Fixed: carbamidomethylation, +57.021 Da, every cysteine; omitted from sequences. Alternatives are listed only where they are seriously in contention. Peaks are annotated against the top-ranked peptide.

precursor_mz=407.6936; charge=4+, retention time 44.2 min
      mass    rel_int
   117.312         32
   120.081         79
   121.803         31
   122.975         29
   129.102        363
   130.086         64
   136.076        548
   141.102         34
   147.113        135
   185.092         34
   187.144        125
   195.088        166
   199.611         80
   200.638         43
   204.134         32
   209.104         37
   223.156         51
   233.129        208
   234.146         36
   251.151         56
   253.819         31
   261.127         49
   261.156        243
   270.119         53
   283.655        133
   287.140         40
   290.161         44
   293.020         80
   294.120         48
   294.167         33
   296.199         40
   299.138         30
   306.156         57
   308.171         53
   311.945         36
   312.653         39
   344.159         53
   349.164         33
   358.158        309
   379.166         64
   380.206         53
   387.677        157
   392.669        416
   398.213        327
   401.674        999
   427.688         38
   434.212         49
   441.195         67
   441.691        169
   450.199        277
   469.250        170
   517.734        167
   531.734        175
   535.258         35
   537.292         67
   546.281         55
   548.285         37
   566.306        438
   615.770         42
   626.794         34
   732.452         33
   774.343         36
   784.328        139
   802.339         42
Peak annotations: y1 +K at 147.11, y2 +G at 204.13, y3 +G at 261.16, y4 +H at 398.21, y4++ at 199.61, y5 +A at 469.25, y6 +P at 566.31, y6++ at 283.66, b2 +HR at 294.17, b5++ +FCN at 358.16, b6 +S at 802.34, b6++ at 401.67, b7++ +P at 450.20, b8++ +Y at 531.73, b10++ +PA at 615.77, y1-H2O at 129.10, y1-NH3 at 130.09, y4-H2O at 380.21, b6-H2O at 784.33, b6-H2O++ at 392.67, b7-H2O++ at 441.20, b7-NH3++ at 441.69, a6 at 774.34, int. SP at 185.09, int. HG at 195.09, int. AH at 209.10, int. PAH at 306.16, immonium F at 120.08, immonium Y at 136.08
Matches:
* HRFCNSPYPAHGGK 0.99
PTMs: only the fixed ones
Molecular formula: C71H102N24O19S
Precursor error: -1.3 ppm
Bond coverage: 10 of 13
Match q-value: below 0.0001
Observed mass: 1626.745 Da
Order taken from the database: H1-R2, F3-N5

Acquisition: Species sampled: Nematostella vectensis. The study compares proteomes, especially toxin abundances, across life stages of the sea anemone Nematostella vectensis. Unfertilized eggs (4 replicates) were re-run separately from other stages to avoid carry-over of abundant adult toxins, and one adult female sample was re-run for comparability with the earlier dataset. Digestion of the proteins employed trypsin. Fragmentation: HCD; instrument: Q Exactive.